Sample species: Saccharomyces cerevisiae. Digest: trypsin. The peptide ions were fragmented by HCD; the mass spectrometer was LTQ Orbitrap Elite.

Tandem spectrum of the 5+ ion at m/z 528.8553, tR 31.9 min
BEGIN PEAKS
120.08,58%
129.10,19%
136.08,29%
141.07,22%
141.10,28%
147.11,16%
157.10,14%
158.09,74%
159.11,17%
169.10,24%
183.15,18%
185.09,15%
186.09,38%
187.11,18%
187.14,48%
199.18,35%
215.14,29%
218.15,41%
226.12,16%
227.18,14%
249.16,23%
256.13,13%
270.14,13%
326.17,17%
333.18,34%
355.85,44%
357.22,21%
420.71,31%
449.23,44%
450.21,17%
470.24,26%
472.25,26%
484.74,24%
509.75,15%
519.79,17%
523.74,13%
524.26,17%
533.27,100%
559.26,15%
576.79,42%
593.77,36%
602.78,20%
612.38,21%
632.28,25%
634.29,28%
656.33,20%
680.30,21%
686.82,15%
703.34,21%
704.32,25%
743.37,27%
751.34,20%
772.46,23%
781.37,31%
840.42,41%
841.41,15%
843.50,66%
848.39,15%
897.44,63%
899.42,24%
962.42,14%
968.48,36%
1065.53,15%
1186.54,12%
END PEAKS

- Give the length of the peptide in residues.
  The peptide is 26 residues long.

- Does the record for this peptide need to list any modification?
  Yes. On the peptide: deamidation on N24.

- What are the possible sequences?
    NAPLDSKDENFASVSPAGPSSVHN[+0.9840]AK	98%

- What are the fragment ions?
  120.08 → imm(F)
129.10 → y1-H2O
141.10 → internal AP-CO
147.11 → y1
157.10 → internal SP-CO
158.09 → a2
159.11 → internal SV-CO
169.10 → internal AP
185.09 → internal SP
186.09 → b2
187.11 → internal SV
218.15 → y2
226.12 → internal PAG
256.13 → internal SPA
326.17 → internal PLD
333.18 → y3
355.85 → y11+++
420.71 → y8++
449.23 → y9++
470.24 → y4
484.74 → y10++
533.27 → y11++
576.79 → y12++
656.33 → y6
743.37 → y7
840.42 → y8
841.41 → b8
897.44 → y9
968.48 → y10
1065.53 → y11

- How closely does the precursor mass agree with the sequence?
  The calculated m/z equals 528.8565; accordingly, the error equals -2.4 ppm.

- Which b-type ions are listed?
  b2 and b8.